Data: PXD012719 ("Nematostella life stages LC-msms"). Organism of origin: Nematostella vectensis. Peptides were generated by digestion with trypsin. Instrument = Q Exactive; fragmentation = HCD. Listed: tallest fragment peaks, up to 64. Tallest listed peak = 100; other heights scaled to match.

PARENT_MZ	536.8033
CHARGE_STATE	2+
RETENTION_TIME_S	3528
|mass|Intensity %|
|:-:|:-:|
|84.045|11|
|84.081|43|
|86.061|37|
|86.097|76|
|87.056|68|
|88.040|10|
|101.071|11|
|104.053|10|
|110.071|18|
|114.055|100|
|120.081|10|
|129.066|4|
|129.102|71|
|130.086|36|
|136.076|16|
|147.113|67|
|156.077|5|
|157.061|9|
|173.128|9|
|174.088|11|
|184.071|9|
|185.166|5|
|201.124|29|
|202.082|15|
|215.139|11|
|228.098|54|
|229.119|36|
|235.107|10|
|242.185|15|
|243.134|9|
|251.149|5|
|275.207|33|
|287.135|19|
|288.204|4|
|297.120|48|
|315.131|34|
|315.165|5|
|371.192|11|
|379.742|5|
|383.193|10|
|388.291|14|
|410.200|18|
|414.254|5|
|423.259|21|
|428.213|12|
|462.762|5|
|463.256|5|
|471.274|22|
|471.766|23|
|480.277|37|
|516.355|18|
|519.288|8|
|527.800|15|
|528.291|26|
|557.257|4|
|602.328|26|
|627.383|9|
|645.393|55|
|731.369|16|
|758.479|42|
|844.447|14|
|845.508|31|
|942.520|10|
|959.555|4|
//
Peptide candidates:
1. [+42.0106]-ANSLEQLKK (high, 99%)
Modifications: acetylation on the N-terminus | Formula: C46H81N13O16 | Monoisotopic mass: 1071.5924 Da | Mass error: -0.4 ppm | Bonds covered: 8 of 8 | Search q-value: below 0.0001 | Protein: Transaldolase (NEMVEDRAFT_v1g177058, A7RF51) | Position in protein: 2-10 | Species: Nematostella vectensis | Neutral mass: 1071.592 Da
Explained peaks:
147.113 y1+
275.207 y2+
388.291 y3+
516.355 y4+
645.393 y5+
758.479 y6+
379.742 y6++
845.508 y7+
423.259 y7++
959.555 y8+
480.277 y8++
114.055 b1+
228.098 b2+
315.131 b3+
428.213 b4+
557.257 b5+
129.102 y1-H2O+
130.086 y1-NH3+
627.383 y5-H2O+
414.254 y7-H2O++
942.520 y8-NH3+
471.274 y8-H2O++
471.766 y8-NH3++
297.120 b3-H2O+
410.200 b4-H2O+
86.061 a1+
287.135 a3+
527.800 parent-H2O++
528.291 parent-NH3++
173.128 SL-CO internal
174.088 NS-CO internal
184.071 NS-H2O internal
201.124 SL internal
202.082 NS internal
215.139 LE-CO internal
242.185 LK internal
243.134 LE internal
315.165 NSL internal
371.192 LEQ internal
84.045 immonium E-H2O
84.081 immonium K-NH3
86.097 immonium L/I
87.056 immonium N
101.071 immonium Q